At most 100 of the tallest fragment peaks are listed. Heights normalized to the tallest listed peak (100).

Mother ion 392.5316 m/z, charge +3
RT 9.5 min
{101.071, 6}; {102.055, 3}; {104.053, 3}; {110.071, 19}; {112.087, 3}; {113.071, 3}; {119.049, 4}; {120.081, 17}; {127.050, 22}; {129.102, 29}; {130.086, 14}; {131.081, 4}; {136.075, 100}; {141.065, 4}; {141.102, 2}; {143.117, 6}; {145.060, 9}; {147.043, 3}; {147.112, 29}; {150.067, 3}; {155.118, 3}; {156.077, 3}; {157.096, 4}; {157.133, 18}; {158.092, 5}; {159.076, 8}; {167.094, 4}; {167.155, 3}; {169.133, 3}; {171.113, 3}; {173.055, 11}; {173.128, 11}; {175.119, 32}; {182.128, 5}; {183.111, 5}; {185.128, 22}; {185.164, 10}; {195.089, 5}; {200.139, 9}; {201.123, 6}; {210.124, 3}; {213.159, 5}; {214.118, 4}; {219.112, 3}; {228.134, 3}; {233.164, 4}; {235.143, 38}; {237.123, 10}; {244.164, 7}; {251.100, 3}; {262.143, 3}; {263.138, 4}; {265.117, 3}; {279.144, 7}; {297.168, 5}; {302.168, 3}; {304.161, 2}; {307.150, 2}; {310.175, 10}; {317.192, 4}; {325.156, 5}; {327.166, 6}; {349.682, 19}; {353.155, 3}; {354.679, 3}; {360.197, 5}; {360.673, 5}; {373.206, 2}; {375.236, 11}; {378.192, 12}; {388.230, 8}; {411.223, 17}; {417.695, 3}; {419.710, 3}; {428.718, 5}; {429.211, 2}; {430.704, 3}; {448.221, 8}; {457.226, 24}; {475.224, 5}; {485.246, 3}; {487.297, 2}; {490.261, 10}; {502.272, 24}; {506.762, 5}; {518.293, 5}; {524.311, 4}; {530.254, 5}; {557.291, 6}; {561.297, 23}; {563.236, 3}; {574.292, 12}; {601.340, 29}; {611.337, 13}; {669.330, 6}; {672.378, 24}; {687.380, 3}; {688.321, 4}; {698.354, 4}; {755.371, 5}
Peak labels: 175.119 (y1), 375.236 (y3), 490.261 (y4), 561.297 (y5), 698.354 (y6), 349.682 (y6²⁺), 755.371 (y7), 378.192 (y7²⁺), 428.718 (y8²⁺), 457.226 (y9²⁺), 506.762 (y10²⁺), 263.138 (b2), 158.092 (y1-NH3), 237.123 (y4-NH3²⁺), 419.710 (y8-H2O²⁺), 448.221 (y9-H2O²⁺), 235.143 (a2), 353.155 (GTGH internal), 110.071 (immonium H), 112.087 (immonium R-NH3), 136.075 (immonium Y)
First choice: YVGTGHADLSR - 99%
Monoisotopic mass: 1174.5731 Da
Precursor mass error: -0.1 ppm
Share of listed intensity explained: 37%
Bond coverage: 9 of 10
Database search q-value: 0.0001
Observed mass: 1174.573 Da
Order taken from the database: L9-S10

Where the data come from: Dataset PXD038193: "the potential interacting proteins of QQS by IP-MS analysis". Material from Arabidopsis thaliana was analysed. Sample details: material: anthers; time: flower stage 12-15; genotype: QQS overexpression (35S:QQS-Flag); extract: anti-FLAG immunoprecipitation. Proteins were subjected to digestion with trypsin. Recorded with HCD fragmentation (instrument: LTQ).